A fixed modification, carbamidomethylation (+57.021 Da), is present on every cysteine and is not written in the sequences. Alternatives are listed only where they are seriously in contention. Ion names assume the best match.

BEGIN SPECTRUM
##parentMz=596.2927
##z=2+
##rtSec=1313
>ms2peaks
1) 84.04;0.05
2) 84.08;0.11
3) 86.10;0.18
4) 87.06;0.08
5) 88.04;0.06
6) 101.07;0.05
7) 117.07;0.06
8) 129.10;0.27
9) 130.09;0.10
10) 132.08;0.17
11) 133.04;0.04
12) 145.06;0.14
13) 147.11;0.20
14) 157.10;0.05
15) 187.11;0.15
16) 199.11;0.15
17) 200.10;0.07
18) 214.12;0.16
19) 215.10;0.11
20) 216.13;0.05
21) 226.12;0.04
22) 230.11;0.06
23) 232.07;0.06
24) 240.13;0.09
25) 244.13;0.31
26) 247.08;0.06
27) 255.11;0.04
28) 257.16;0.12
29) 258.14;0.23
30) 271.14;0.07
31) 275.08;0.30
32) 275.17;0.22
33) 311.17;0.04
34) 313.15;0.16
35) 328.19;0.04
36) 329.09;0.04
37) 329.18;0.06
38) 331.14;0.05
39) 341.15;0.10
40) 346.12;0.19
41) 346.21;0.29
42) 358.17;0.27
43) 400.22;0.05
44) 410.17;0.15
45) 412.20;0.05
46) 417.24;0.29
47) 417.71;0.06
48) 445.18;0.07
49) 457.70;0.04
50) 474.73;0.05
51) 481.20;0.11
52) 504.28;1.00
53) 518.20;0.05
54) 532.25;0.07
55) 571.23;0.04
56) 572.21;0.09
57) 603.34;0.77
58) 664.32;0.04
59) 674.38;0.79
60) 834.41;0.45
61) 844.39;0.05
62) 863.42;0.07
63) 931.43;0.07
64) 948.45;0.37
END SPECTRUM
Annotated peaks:
y1	147.11
y2	275.17
y3	346.21
y4	417.24
y5	504.28
y6	603.34
y7	674.38
y8	834.41
y8++	417.71
y9	948.45
y9++	474.73
b2	145.06
b3	244.13
b4	358.17
b5	518.20
y1-H2O	129.10
y1-NH3	130.09
y2-H2O	257.16
y2-NH3	258.14
y3-NH3	329.18
y4-NH3	400.22
y9-NH3	931.43
b3-H2O	226.12
b4-NH3	341.15
b6-H2O	571.23
b6-NH3	572.21
a2	117.07
a3	216.13
int. GV	157.10
int. VS	187.11
int. AQ	200.10
int. VN	214.12
int. SAA	230.11
int. CA	232.07
int. NC-CO	247.08
int. GVN	271.14
int. NC	275.08
int. CAV	331.14
int. NCA	346.12
int. VNCA	445.18
imm Q-NH3	84.04
imm K-NH3	84.08
imm N	87.06
imm Q	101.07
imm C(cam)	133.04
ID: SGVNCAVSAAQK (high, 99%)
Modifications: only the fixed ones; Chemical formula: C47H82N16O18S; Bond coverage: 10 of 11; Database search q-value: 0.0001; Species: Sparus aurata; Precursor neutral mass: 1190.571 Da

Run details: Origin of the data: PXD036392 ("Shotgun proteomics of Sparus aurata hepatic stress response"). The analysed material came from Sparus aurata. Recorded for this sample: material: liver; trial: net handling; time: 45 days. Digestion enzyme: trypsin. The mass spectrometer was Q Exactive.